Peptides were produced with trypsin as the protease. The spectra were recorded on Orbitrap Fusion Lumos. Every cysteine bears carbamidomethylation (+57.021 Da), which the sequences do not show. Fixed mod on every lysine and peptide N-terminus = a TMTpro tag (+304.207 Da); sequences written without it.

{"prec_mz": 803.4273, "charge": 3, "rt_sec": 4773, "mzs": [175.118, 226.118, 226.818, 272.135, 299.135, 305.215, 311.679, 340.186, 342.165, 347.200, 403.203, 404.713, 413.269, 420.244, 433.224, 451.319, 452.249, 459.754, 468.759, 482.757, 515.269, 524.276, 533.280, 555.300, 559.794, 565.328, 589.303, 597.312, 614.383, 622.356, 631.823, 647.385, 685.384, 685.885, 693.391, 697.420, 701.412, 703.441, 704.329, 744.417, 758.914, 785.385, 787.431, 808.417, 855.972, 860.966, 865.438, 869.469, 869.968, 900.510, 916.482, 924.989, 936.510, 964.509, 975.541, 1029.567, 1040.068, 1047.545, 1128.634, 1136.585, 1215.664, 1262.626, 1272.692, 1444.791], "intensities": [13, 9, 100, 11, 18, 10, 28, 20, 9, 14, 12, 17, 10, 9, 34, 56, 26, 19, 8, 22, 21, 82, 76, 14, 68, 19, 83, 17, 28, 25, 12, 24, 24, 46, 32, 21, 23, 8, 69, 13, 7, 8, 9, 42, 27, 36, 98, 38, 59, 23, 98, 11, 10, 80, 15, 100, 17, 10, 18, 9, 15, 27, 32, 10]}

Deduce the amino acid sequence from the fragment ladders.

With a charge of 3+, the precursor at m/z 803.4273 amounts to 2407.260 Da as a neutral molecule.

y series, reading in from the C-terminus, initial value water plus a proton (19.018):
y1 175.118: +156.100 = R
y3 403.203: +228.085 = maybe M + P, or N + N; order not shown
y5 589.303: +186.100 = maybe S + V; order not shown
y6 704.329: +115.026 = D
y8 916.482: +212.153 = maybe L/I + V; order not shown
y9 1029.567: +113.085 = L/I
y10 1128.634: +99.067 = V
y11 1215.664: +87.030 = S
y12 1272.692: +57.028 = G
Between the last y ion and the whole peptide (MH+): 1135.58 = residues left unassigned

From a start of one proton (1.007), the b ions read from the N-terminal end:
b1 452.249: +451.242 = M(+15.99) with the terminal +304.21
b2 565.328: +113.079 = L/I
b3 622.356: +57.028 = G
b4 693.391: +71.035 = A
b5 808.417: +115.026 = D
b6 865.438: +57.021 = G
b7 964.509: +99.071 = V
b9 1136.585: +172.076 = maybe A + T; order not shown

Sequence with mass gaps: M[Oxidation]LGADGV[172.076]GSVL[212.153]D[186.100][228.085]R. L is written for L/I.

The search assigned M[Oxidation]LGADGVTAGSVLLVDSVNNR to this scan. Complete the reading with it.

Gap 172.076 -> TA (172.085)
Gap 212.153 -> LV (212.152)
Gap 186.100 -> SV (186.100)
Gap 228.085 -> NN (228.086)
Peptide mass: 2407.270 Da (calculated).

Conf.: 0.99
Labelled peaks:
175.118  y1
272.135  y2-17
305.215  tag ion
403.203  y3
452.249  b1
565.328  b2
589.303  y5
622.356  b3
693.391  b4
704.329  y6
744.417  b5-64
785.385  y7-18
808.417  b5
865.438  b6
900.510  b7-64
916.482  y8
936.510  a7
964.509  b7
1029.567  y9
1047.545  b8-18
1128.634  y10
1136.585  b9
1215.664  y11
1262.626  b11-18
1272.692  y12